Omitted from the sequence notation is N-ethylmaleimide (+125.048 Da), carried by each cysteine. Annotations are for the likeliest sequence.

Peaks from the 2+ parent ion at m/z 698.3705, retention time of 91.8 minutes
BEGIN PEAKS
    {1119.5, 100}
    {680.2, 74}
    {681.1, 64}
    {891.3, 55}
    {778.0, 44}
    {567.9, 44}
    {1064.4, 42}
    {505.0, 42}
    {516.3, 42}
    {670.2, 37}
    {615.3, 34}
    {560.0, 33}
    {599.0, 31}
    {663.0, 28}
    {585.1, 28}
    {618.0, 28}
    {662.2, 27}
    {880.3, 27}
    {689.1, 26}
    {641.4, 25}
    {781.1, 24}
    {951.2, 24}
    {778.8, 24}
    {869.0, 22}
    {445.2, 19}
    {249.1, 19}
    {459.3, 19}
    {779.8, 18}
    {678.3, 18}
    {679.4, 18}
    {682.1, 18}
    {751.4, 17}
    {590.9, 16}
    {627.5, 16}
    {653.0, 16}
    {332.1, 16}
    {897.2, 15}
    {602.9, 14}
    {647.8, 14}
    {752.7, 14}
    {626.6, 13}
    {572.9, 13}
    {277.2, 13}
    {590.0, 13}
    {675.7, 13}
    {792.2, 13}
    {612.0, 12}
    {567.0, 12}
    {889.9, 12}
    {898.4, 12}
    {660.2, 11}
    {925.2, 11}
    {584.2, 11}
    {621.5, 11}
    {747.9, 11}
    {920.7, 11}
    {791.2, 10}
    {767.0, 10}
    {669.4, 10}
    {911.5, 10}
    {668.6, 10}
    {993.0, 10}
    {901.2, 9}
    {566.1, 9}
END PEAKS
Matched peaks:
y3 +GQK: 332.1
y4 +I: 445.2
y5 +A: 516.3
y6 +V: 615.3
y7 +Y: 778.0
y8 +I: 891.3
y9 +C: 1119.5
y9(2+): 560.0
b2 +LY: 277.2
b3 +C: 505.0
b4 +I: 618.0
b5 +Y: 781.1
b6 +V: 880.3
b7 +A: 951.2
b8 +I: 1064.4
a2: 249.1
p-18(2+): 689.1
Assignment: LYCIYVAIGQK
Chance of being right: 0.99
Close rivals: none
Error: -0.3 ppm | Explained intensity: 40% | Bonds covered: 7 of 10 | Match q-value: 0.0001 | Protein: ATP synthase F(1) complex subunit alpha, mitochondrial (Atp5f1a, Q03265) | Position in protein: 242-252 | Organism: Mus musculus | Measured neutral mass: 1394.726 Da | Residues whose order the peaks leave open: L1-Y2, G9-K11

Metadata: Digested with trypsin. Peptides were fragmented with CID and the spectra were recorded on Orbitrap Fusion Lumos. Fragment tolerance: 0.5 m/z.